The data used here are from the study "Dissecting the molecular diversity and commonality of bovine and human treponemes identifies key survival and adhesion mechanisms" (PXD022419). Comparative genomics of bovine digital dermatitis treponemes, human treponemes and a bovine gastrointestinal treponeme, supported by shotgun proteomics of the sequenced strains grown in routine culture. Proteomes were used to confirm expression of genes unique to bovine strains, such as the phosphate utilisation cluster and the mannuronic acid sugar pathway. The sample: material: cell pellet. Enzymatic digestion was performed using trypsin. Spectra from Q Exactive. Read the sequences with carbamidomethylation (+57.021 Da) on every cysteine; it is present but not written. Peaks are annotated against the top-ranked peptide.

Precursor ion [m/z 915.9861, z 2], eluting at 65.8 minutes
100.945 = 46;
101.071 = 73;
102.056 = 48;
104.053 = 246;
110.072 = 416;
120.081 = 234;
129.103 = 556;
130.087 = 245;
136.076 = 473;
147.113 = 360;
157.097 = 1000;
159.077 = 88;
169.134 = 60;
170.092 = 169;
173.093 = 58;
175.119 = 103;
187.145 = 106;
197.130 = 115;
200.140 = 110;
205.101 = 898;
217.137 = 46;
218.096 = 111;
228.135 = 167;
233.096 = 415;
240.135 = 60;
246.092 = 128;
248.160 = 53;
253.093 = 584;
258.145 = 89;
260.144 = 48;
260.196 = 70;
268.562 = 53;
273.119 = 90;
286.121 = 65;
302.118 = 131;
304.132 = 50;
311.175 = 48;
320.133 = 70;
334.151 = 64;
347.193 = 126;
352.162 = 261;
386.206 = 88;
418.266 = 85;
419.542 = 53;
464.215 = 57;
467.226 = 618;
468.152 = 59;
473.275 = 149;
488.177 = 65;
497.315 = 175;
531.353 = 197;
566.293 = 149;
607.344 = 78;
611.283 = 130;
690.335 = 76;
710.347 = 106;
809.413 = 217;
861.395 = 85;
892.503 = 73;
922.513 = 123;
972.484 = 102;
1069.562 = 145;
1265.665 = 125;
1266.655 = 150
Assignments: y1 = 147.113, y3 = 347.193, y5 = 607.344, y9 = 1069.562, y11 = 1265.665, b4 = 467.226, b5 = 566.293, y1-H2O = 129.103, y1-NH3 = 130.087, y2-H2O = 258.145, b2-H2O = 197.130, a2 = 187.145, int HDV = 352.162, imm E = 102.056, imm H = 110.072, imm F = 120.081
First choice: TIHDVPVFSIDFIAEK
ID confidence: very likely
Next best: n/a
Chemical formula: C86H131N19O25
Calculated mass: 1829.9564 Da
Precursor error: +0.7 ppm
Bond coverage: 6 of 15
Source protein: Redox-sensing transcriptional repressor Rex (rex, A0A0B7GWT5)
Neutral mass: 1829.958 Da